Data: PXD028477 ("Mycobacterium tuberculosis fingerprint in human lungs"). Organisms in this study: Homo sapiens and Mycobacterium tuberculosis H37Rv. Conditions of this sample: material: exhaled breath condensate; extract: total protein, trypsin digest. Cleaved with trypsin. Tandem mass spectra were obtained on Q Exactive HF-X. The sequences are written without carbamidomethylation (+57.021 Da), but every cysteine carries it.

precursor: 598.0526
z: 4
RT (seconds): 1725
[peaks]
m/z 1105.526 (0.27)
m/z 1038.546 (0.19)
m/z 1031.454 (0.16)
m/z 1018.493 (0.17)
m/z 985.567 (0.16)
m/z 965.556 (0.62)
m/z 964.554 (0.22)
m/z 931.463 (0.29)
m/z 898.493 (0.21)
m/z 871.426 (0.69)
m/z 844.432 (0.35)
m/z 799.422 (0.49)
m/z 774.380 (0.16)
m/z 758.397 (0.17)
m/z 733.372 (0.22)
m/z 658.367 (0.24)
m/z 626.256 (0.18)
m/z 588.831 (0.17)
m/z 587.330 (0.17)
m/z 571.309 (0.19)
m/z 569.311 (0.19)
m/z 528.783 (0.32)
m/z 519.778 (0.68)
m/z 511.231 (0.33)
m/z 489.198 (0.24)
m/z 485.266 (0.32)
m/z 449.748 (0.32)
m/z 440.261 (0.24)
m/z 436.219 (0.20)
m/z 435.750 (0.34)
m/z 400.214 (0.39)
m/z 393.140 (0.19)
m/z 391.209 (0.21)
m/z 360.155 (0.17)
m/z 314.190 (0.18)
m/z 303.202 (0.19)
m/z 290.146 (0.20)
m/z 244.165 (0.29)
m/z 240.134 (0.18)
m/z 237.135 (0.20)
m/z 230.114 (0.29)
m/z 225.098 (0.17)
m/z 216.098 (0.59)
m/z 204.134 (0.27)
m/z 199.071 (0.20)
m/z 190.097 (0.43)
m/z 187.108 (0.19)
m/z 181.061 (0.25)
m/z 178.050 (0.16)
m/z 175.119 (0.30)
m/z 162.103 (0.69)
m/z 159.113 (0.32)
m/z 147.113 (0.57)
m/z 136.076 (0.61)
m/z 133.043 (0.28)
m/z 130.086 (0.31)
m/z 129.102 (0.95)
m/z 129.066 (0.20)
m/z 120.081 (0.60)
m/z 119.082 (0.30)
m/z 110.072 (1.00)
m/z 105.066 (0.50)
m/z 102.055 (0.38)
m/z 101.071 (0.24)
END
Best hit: LRHTFSGVASVESSSGEAFHVGK
Estimated confidence: very strong
Next best: none in contention
PTMs: none; Elemental formula: C104H161N31O34; Precursor error: -0.4 ppm; Share of listed intensity explained: 46%; Bond coverage: 14 of 22; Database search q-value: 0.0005; Protein match: Alpha-2-HS-glycoprotein (AHSG, P12763); Position in protein: 311-333; Observed mass: 2388.181 Da; Peptide ends: one end was not made by the enzyme
Peak labels: 102.055 [imm. E], 110.072 [imm. H], 120.081 [imm. F], 129.102 [y1-18], 130.086 [y1-17], 147.113 [y1], 187.108 [y2-17], 204.134 [y2], 303.202 [y3], 391.209 [b7-18(2+)], 400.214 [b7(2+)], 440.261 [y4], 449.748 [b8(2+)], 485.266 [b9(2+)], 519.778 [b10-18(2+)], 528.783 [b10(2+)], 569.311 [b11-18(2+)], 587.330 [y5], 658.367 [y6], 799.422 [b7], 844.432 [y8], 898.493 [b8], 931.463 [y9], 1018.493 [y10], 1038.546 [b10-18], 1105.526 [y11]